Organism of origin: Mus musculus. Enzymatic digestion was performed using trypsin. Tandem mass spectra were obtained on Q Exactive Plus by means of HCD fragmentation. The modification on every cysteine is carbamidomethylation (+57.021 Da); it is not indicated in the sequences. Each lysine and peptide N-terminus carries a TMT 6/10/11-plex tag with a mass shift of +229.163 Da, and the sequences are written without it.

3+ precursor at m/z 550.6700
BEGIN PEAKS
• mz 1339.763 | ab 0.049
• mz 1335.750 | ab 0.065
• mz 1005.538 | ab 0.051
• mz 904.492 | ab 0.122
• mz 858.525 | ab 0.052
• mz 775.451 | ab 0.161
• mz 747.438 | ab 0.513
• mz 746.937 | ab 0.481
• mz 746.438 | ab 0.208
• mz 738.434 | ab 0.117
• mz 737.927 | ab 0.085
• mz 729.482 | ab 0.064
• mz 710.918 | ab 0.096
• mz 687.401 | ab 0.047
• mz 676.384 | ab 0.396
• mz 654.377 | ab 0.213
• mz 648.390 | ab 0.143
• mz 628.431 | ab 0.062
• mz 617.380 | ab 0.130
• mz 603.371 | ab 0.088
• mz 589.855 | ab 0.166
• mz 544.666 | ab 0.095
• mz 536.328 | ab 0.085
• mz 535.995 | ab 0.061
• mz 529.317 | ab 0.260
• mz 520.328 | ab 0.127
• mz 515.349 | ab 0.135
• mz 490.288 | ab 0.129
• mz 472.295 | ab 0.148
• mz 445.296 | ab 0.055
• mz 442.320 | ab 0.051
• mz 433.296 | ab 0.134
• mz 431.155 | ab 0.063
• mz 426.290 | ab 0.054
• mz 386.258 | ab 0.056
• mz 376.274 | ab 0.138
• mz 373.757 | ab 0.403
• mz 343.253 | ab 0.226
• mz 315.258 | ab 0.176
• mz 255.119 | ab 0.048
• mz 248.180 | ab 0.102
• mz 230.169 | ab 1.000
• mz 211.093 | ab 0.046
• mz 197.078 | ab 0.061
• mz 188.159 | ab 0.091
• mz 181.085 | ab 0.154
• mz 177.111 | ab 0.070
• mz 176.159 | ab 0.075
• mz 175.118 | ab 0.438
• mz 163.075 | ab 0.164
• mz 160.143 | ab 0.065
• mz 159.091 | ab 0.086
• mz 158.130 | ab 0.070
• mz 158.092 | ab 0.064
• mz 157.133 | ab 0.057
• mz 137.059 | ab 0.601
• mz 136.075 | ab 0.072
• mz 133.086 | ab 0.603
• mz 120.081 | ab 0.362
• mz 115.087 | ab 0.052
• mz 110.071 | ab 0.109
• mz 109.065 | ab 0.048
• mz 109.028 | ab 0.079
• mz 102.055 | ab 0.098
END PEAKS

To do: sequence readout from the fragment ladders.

The precursor appears at m/z 550.6700 with charge 3+; its neutral mass is 1648.988 Da.

b ladder as read from the N-terminus, with a proton (1.007) as the base:
b1 343.253: +342.246 = L/I with the terminal +229.16
b2 472.295: +129.042 = E
b3 529.317: +57.022 = G
b4 676.384: +147.067 = F
b5 775.451: +99.067 = V
b6 904.492: +129.041 = E
b7 1005.538: +101.046 = T
Last b ion to whole peptide (MH+, less water): 626.45 = a stretch that the mass alone does not identify

The steps fix LEGFVET(626.45 Da), where a mass stands for residues that they leave open. L stands for leucine or isoleucine, which have the same mass.

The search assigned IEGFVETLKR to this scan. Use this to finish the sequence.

626.45: LK(+229.16)R, 626.443 by calculation
The peptide's calculated mass is 1648.992 Da.

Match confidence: very high
Annotation: 102.055 is Imm-E; 120.081 is Imm-F; 158.092 is y1-NH3; 175.118 is y1; 230.169 is whole tag; 315.258 is a1; 343.253 is b1; 373.757 is y4^2; 472.295 is b2; 515.349 is y2-NH3; 529.317 is b3; 544.666 is prec-H2O^3; 589.855 is y8^2; 628.431 is y3-NH3; 648.390 is a4; 654.377 is y9^2; 676.384 is b4; 729.482 is y4-NH3; 775.451 is b5; 858.525 is y5-NH3; 904.492 is b6; 1005.538 is b7